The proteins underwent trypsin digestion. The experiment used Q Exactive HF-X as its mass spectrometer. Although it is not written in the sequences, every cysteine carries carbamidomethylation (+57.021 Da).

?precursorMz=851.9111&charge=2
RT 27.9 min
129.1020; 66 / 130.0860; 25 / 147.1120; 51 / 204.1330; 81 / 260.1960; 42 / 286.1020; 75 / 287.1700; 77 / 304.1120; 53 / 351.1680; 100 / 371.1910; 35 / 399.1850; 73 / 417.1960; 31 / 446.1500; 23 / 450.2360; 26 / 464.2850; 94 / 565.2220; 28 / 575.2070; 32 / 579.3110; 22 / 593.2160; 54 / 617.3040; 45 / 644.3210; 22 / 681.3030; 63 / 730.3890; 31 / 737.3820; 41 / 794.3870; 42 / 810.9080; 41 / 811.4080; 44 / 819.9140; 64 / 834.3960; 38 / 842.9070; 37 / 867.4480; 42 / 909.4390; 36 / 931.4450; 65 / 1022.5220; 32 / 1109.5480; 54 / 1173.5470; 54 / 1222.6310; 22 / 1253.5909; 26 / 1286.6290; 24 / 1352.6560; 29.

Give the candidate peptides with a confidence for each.
ESSLLNQHICAVM(+15.99)GK 0.99

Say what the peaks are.
y1-18 (129.1020); y1-17 (130.0860); y1 (147.1120); y2 (204.1330); b3-18 (286.1020); y3-64 (287.1700); b3 (304.1120); y3 (351.1680); b4-18 (399.1850); b4 (417.1960); y4 (450.2360); y6-64 (617.3040); b6 (644.3210); y6 (681.3030); y7-64 (730.3890); y7 (794.3870); parent-64^2 (819.9140); parent-18^2 (842.9070); y8-64 (867.4480); b8 (909.4390); y8 (931.4450); b9 (1022.5220); y10-64 (1109.5480); y10 (1173.5470); y11-64 (1222.6310); b11 (1253.5909); y11 (1286.6290); b12 (1352.6560)

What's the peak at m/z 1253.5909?
At m/z 1253.5909 the ion is b11, which denotes the first 11 residues (ESSLLNQHICA), charge 1+.

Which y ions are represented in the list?
y1, y2, y3, y4, y6, y7, y8, y10 and y11.

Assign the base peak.
At m/z 351.1680 the ion is y3, which denotes the last 3 residues (MGK), charge 1+.